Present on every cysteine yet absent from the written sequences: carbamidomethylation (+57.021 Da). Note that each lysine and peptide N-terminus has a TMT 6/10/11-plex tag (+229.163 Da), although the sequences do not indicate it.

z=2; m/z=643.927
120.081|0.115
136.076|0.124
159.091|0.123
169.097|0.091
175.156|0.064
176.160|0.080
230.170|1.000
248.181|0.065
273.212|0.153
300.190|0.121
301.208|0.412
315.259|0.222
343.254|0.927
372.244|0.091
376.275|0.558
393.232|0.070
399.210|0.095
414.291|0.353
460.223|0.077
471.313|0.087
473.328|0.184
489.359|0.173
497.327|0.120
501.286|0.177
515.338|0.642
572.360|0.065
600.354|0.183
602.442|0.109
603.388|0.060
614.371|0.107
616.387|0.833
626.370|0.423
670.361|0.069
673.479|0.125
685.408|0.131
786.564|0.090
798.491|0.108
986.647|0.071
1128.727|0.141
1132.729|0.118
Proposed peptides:
1. AAELALLK [0.99]
Modified residues: only the fixed ones | Chemical formula: C54[13C]8H109N11[15N]2O15 | Calculated monoisotopic mass: 1285.8375 Da | Explained intensity: 38% | Cleavages seen: 7 of 7 | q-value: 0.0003 | Protein's organism: Oceanidesulfovibrio marinus | Measured neutral mass: 1285.839 Da
Peak identities: 230.170 = cleaved tag | 273.212 = a1 | 301.208 = b1 | 372.244 = b2 | 376.275 = y1 | 489.359 = y2 | 501.286 = b3 | 602.442 = y3 | 614.371 = b4 | 673.479 = y4 | 685.408 = b5 | 786.564 = y5 | 798.491 = b6 | 986.647 = y7

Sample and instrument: Taxon: Oceanidesulfovibrio marinus. Sample details: run type: fraction series; strain: CS1; material: cells. Protein cleavage by trypsin. The measurements used Q Exactive Plus as the mass spectrometer and HCD for fragmentation.